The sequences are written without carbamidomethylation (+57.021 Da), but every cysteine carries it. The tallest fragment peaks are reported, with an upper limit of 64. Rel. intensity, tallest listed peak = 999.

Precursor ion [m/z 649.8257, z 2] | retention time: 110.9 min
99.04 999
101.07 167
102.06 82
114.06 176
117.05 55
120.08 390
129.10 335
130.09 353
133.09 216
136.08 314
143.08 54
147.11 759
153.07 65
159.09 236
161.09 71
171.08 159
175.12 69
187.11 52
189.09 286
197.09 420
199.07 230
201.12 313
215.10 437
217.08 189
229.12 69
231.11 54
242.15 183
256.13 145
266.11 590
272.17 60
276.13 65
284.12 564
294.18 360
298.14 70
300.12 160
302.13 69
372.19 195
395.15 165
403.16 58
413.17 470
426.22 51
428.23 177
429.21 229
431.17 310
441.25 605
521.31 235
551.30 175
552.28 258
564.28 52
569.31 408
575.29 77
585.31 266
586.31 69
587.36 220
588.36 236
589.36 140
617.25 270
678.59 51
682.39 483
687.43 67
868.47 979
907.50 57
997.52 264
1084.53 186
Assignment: [Acetyl]-ATSEWIQFFK (99%)
Error: +2.0 ppm
Explained intensity: 67%
Bonds covered: 9 of 9
Protein: Uncharacterized protein C19orf47 (C19orf47, Q8N9M1)
Protein positions: 44-53
Organism: Homo sapiens
Measured neutral mass: 1297.637 Da
Peak labels: 101.07 Q immonium, 102.06 E immonium, 114.06 b1, 120.08 F immonium, 129.10 y1-H2O, 130.09 y1-NH3, 147.11 y1, 159.09 W immonium, 161.09 TS-CO internal, 171.08 TS-H2O internal, 187.11 a2, 189.09 TS internal, 197.09 b2-H2O, 199.07 SE-H2O internal, 215.10 b2, 217.08 SE internal, 242.15 IQ internal, 276.13 QF internal, 284.12 b3-H2O, 294.18 y2, 302.13 b3, 403.16 SEW internal, 413.17 b4-H2O, 426.22 y6-NH3 2+, 428.23 WIQ internal, 429.21 EWI internal, 431.17 b4, 441.25 y3, 551.30 y4-H2O, 552.28 y4-NH3, 569.31 y4, 617.25 b5, 682.39 y5, 868.47 y6, 997.52 y7, 1084.53 y8

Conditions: Taxon: Homo sapiens. Sample details: method: label-free. MS2 fragmentation method: HCD.